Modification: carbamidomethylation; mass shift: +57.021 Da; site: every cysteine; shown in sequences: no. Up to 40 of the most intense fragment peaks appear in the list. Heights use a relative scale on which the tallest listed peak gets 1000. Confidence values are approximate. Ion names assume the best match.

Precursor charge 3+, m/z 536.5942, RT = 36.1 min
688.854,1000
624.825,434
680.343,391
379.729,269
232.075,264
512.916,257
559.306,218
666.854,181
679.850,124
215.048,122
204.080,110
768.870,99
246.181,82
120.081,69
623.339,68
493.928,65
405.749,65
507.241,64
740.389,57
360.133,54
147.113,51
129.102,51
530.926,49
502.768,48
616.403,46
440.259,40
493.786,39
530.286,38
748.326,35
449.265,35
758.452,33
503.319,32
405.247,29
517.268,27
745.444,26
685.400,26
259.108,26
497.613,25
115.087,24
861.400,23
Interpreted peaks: 147.113 y1 +K; 246.181 y2 +V; 758.452 y6; 379.729 y6^2; 493.786 y8^2 +LD; 559.306 y9^2 +M; 624.825 y10^2 +M; 688.854 y11^2 +Q; 768.870 y12^2 +C; 512.916 y12^3; 232.075 b2 +AC; 360.133 b3 +Q; 129.102 y1-H2O; 679.850 y11-H2O^2; 680.343 y11-NH3^2; 204.080 a2
Ranked matches:
1) ACQMMLDIRNEVK - 0.99
Mods: only the fixed ones; Formula: C65H114N20O21S3; Error: -1.4 ppm; Intensity explained: 74%; Bond coverage: 8 of 12; Neutral mass: 1606.761 Da; Residues the ladder does not order: L6-D7, I8-E11

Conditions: The sample: run type: standard. Tandem mass spectra were obtained by HCD. These are synthetic peptides, not a digest.